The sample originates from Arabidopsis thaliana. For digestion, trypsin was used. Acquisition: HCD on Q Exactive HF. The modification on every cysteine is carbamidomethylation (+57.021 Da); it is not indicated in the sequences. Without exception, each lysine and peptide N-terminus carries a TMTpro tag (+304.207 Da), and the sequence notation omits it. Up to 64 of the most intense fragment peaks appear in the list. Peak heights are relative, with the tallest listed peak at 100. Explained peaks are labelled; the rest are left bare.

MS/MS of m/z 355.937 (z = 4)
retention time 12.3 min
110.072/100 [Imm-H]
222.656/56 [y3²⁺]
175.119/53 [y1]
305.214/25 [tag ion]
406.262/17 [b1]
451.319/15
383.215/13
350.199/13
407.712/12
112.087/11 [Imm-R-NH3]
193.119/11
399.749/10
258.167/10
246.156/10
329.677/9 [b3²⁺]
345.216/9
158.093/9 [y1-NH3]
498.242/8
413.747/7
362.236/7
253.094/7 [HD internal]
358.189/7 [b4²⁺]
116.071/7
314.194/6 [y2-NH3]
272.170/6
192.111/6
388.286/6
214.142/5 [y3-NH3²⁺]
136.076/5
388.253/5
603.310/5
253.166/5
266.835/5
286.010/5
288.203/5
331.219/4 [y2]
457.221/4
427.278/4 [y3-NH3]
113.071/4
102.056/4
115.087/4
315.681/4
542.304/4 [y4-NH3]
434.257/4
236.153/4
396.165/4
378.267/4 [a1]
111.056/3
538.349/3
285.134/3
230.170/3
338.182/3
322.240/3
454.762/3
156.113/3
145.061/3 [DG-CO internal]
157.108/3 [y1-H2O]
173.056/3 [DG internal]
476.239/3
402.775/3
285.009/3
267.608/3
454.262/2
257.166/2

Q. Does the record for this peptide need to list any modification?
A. Yes, the following: oxidation on M5.

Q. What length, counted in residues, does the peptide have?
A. The peptide is 9 residues long.

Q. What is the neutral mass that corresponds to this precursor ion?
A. First m/z − 1.00728, then × 4: 1419.719 Da.

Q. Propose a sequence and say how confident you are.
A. THDGM[Oxidation]DLRR
Confidence: very high

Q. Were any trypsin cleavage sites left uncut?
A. 1 in total, after R8.

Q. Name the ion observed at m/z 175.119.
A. The ion y1 accounts for m/z 175.119: the last residue (R), charge 1+.

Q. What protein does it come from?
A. Guanosine nucleotide diphosphate dissociation inhibitor 1 (GDI1, Q96254), residues 156 to 164; the same sequence is also encoded elsewhere (other genes: 1).

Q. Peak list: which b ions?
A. b1, b3 and b4.